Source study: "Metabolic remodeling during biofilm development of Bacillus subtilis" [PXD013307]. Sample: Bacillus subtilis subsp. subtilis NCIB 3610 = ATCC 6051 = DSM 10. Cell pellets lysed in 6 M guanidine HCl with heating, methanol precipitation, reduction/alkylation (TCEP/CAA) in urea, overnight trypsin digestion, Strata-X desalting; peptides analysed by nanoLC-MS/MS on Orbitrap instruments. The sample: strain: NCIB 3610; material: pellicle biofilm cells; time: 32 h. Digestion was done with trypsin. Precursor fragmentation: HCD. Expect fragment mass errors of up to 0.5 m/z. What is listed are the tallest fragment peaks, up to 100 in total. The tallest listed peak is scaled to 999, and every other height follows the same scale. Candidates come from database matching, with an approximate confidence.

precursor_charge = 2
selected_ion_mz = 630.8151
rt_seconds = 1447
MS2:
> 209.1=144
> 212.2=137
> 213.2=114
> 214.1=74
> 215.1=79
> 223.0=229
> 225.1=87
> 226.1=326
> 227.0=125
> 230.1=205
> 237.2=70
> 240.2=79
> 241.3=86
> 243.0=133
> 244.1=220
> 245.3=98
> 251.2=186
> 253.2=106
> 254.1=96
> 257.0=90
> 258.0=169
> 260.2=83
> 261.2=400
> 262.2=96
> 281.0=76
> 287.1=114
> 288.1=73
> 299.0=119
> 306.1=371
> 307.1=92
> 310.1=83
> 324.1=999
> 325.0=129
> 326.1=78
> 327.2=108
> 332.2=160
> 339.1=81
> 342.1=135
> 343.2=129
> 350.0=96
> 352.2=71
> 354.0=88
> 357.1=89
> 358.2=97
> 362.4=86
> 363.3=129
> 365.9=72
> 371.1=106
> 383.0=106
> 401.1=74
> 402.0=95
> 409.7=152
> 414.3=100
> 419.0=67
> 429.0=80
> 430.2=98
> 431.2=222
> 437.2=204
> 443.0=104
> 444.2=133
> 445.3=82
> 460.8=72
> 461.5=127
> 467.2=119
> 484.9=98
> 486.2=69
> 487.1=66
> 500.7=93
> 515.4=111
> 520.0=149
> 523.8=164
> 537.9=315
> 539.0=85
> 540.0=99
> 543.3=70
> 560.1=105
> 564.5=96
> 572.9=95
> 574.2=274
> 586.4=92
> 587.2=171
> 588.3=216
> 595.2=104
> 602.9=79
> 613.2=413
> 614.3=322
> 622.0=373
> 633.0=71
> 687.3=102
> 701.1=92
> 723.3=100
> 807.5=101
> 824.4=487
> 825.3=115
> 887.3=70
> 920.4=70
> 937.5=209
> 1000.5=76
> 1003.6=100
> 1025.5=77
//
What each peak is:
324.1	b3
824.4	y7
261.2	y2
622.0	prec-18^2
306.1	b3-18
537.9	y9^2
431.2	y4
244.1	y2-17
937.5	y8
437.2	b4
825.3	y7 iso1
723.3	y6
362.4	y6^2
1000.5	b9
543.3	y5-17
920.4	y8-17
887.3	b8
419.0	b4-18
Candidate: ADHITYEGLNK
Confidence: near certain, 99%
Also possible: none
Chemical formula: C55H85N15O19; Bonds covered: 7 of 10; Protein: Two-component system WalR/WalK regulatory protein YycI (yycI, Q45612)